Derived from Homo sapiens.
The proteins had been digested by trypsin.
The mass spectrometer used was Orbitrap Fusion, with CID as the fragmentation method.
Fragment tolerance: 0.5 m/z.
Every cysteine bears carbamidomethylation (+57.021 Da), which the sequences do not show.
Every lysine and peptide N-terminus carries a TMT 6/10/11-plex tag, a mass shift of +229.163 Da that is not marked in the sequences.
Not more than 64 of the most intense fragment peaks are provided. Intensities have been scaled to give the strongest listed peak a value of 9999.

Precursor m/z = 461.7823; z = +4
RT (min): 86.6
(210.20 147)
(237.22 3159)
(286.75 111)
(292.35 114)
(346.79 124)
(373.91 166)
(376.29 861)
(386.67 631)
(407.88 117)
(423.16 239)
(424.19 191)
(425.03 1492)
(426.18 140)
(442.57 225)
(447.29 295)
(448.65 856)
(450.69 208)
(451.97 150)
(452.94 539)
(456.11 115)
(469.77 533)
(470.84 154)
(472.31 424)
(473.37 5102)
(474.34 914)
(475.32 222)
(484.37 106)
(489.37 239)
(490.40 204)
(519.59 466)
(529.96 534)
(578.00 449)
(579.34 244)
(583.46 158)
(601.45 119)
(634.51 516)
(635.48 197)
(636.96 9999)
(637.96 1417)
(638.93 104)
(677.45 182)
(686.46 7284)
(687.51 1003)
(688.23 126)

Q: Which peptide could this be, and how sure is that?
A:
  AKGEVDVDVPK | near certain

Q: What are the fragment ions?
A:
| m/z | ion |
|---|---|
| 376.29 | y1 |
| 473.37 | y2 |
| 237.22 | y2^2 |
| 472.31 | b5^2 |
| 529.96 | b6^2 |
| 579.34 | b7^2 |
| 636.96 | b8^2 |
| 686.46 | b9^2 |
| 474.34 | y2 13C |

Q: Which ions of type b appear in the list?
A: b5, b6, b7, b8 and b9.